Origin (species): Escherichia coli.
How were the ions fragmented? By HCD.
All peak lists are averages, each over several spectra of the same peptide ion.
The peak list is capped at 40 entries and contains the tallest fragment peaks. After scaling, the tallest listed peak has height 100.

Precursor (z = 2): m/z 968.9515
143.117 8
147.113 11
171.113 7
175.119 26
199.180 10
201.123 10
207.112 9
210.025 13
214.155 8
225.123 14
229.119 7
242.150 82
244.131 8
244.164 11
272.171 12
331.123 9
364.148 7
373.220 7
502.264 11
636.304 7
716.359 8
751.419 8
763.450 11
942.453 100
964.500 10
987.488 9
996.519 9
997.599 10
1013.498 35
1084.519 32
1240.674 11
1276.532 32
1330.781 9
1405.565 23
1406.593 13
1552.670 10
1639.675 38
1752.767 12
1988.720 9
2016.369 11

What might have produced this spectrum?
LQISFEC[+31.9898]AAPEVDETPR
Conf.: confident, 99%
Lower-ranked matches: nothing close

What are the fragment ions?
y1 175.119, y2 272.171, y3 373.220, y4 502.264, y6 716.359, y8 942.453, y9 1013.498, y10 1084.519, b2 242.150, b2-NH3 225.123, a2 214.155, int(IS) 201.123, int(EV) 229.119, int(SFE) 364.148

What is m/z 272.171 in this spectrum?
The ion y2 gives the peak at m/z 272.171; it corresponds to the last 2 residues (PR), charge 1+.